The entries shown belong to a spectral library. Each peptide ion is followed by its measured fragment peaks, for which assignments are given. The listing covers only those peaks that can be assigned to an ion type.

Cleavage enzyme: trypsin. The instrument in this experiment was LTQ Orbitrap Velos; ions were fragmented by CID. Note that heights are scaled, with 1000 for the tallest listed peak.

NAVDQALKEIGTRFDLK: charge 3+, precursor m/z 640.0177
```
242.186; 26 = y2-18
260.197; 210 = y2
285.156; 26 = b3
475.278; 73 = y8^2
578.326; 73 = y15^3
602.004; 28 = y16^3
759.938; 45 = y13^2
808.447; 17 = y14-18^2
808.945; 19 = y14-18^2 iso1
817.449; 149 = y14^2
820.929; 14 = b15-18^2
821.415; 124 = b15-17^2
829.928; 1000 = b15^2
836.465; 28 = y7
857.977; 11 = y15-18^2
858.478; 19 = y15-18^2 iso1
866.983; 154 = y15^2
886.470; 34 = b16^2
969.495; 20 = b9
```
How sure: 0.99